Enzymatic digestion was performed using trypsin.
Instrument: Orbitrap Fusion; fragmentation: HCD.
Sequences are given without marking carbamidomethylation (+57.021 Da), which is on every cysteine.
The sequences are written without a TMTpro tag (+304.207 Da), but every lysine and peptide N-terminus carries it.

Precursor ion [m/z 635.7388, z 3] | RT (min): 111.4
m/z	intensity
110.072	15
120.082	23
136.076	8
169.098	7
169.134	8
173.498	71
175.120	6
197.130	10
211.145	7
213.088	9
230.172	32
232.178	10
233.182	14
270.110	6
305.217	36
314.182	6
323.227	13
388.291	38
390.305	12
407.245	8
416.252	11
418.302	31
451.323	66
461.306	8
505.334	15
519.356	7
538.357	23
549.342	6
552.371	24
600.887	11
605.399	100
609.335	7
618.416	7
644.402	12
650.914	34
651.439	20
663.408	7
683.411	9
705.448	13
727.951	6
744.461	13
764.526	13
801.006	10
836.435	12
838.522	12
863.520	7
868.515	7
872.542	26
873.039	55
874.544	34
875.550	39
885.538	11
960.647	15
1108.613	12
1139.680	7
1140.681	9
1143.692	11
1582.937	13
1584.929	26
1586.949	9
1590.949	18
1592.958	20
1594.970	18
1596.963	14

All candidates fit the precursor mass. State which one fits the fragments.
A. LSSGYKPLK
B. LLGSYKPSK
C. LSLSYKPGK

C.

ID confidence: 0.99
Peak annotations: [(451.323, "y_1"), (605.399, "y_3"), (519.356, "y_4^2"), (600.887, "y_5^2"), (644.402, "y_6^2"), (744.461, "y_8^2"), (418.302, "b_1"), (505.334, "b_2"), (618.416, "b_3"), (705.448, "b_4"), (868.515, "b_5"), (650.914, "b_6^2"), (727.951, "b_8^2"), (390.305, "a_1"), (683.411, "int(SYK)"), (136.076, "imm. Y"), (305.217, "intact tag")]